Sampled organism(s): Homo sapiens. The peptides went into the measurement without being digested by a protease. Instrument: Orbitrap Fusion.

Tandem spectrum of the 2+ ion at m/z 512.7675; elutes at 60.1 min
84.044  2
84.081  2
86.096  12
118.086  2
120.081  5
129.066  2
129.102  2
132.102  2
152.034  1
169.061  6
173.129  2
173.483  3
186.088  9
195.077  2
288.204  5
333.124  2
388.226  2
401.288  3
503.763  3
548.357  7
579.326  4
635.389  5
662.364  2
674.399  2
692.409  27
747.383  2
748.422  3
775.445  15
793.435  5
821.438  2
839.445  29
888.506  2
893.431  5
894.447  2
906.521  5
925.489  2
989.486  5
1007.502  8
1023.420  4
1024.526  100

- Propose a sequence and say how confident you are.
    GQM(ox)GSFIRL - almost certain

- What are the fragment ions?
  parent+ 1024.53 | y7+ 839.45 | y6+ 692.41 | y7-CH4SO+ 775.45 | imm. L/I 86.10 | b2+ 186.09 | y4+ 548.36 | b2-NH3+ 169.06 | imm. F 120.08 | y5+ 635.39 | b8+ 893.43 | y2+ 288.20 | y3+ 401.29 | parent-H2O++ 503.76 | y7-H2O+ 821.44 | b3+ 333.12 | imm. Q-NH3 84.04 | y1+ 132.10 | y6-H2O+ 674.40

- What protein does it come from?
  mRNA export factor GLE1 (GLE1, Q53GS7), residues 663 to 671.